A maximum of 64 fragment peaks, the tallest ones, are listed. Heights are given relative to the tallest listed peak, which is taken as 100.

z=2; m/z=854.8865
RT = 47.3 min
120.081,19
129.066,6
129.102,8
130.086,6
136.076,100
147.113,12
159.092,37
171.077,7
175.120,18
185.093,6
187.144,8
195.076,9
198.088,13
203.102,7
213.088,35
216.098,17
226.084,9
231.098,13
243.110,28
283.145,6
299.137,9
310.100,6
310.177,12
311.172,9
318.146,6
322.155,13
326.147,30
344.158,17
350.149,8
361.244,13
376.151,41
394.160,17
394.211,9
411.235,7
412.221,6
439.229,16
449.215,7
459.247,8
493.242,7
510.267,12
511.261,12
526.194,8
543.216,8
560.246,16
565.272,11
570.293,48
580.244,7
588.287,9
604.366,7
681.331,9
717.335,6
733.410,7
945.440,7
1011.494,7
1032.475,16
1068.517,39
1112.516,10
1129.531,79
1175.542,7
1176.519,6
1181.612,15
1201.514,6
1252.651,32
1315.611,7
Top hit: ETYWPGYNQPYYK
Certainty: high, 99%
PTMs: none
Formula: C83H105N17O23
Theoretical neutral mass: 1707.7569 Da
Precursor error: +0.9 ppm
Backbone bonds with an ion: 7 of 12
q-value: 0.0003
Observed mass: 1707.758 Da
Residues the ladder does not order: E1-T2, G6-Q9, P10-Y11
What each peak is: imm. Y (136.076), y9 (1129.531), y4 (570.293), b3-H2O (376.151), imm. W (159.092), b2-H2O (213.088), internal NQ (243.110), b3 (394.160), internal PGYNQ (560.246), y8 (1032.475), b2 (231.098), internal YW-CO (322.155), y2 (310.177), y1 (147.113), y9++ (565.272), y9-NH3 (1112.516), y5-NH3 (681.331), y1-H2O (129.102), internal YW (350.149), y10 (1315.611), a2 (203.102), b4 (580.244), internal PGY (318.146), y1-NH3 (130.086)

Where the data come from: Digestion enzyme: trypsin. Note that fragmentation was by HCD.